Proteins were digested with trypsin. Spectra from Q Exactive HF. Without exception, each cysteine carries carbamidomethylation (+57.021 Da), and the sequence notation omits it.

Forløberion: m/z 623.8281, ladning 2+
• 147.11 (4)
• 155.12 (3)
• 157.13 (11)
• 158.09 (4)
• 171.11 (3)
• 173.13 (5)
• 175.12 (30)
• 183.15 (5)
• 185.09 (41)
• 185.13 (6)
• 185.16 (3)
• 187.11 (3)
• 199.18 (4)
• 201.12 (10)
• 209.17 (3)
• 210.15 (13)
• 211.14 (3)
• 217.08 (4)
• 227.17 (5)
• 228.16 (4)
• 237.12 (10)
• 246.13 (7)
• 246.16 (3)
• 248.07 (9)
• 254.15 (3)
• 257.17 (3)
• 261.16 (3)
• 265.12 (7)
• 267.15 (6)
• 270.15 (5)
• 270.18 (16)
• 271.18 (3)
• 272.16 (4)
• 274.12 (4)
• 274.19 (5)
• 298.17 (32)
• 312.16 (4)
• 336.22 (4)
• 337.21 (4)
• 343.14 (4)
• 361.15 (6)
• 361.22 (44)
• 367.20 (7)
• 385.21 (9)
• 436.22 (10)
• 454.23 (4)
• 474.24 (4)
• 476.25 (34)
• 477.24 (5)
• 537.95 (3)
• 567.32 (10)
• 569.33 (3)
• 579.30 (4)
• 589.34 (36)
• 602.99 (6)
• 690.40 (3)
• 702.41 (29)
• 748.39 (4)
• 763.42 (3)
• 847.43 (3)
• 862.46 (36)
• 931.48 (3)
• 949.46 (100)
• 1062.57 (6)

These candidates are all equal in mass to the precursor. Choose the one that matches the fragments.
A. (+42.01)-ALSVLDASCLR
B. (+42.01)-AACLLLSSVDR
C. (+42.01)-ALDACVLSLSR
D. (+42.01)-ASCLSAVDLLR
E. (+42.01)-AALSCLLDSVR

Option E, (+42.01)-AALSCLLDSVR.

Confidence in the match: firm, 99%
Peak identities: 175.12 [y1]; 274.19 [y2]; 361.22 [y3]; 476.25 [y4]; 589.34 [y5]; 702.41 [y6]; 862.46 [y7]; 949.46 [y8]; 1062.57 [y9]; 185.09 [b2]; 298.17 [b3]; 385.21 [b4]; 158.09 [y1-NH3]; 257.17 [y2-NH3]; 931.48 [y8-H2O]; 367.20 [b4-H2O]; 270.18 [a3]; 157.13 [internal AL-CO]; 185.13 [internal AL]; 187.11 [internal SV]; 199.18 [internal LL-CO]; 201.12 [internal LS]; 227.17 [internal LL]; 246.13 [internal CL-CO]; 248.07 [internal SC]; 274.12 [internal CL]; 343.14 [internal LSC-H2O]; 361.15 [internal LSC]; 474.24 [internal LSCL]